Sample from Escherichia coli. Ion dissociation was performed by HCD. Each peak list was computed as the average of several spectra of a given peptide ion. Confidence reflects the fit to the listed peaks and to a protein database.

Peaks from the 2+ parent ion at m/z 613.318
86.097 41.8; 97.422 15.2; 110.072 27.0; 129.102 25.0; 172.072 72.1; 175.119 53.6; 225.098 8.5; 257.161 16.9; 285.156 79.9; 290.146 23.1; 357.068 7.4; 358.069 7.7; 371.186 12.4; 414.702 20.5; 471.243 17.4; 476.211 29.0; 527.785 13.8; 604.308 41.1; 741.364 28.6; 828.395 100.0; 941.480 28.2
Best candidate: GNLISHKGEDR
Estimated confidence: 0.99
Competing matches: n/a
PTMs: none | Formula: C50H84N18O18 | Calculated mass: 1224.6211 Da | Intensity explained: 92% | Bond coverage: 8 of 10 | Protein's organism: Escherichia coli | Residues the ladder does not order: G1-N2, G8-E9
Identified fragments: 175.119 is y1, 290.146 is y2, 476.211 is y4, 604.308 is y5, 741.364 is y6, 371.186 is y6^2+, 828.395 is y7, 414.702 is y7^2+, 941.480 is y8, 471.243 is y8^2+, 527.785 is y9^2+, 172.072 is b2, 285.156 is b3, 257.161 is a3, 225.098 is internal-SH, 86.097 is L/I immonium, 110.072 is H immonium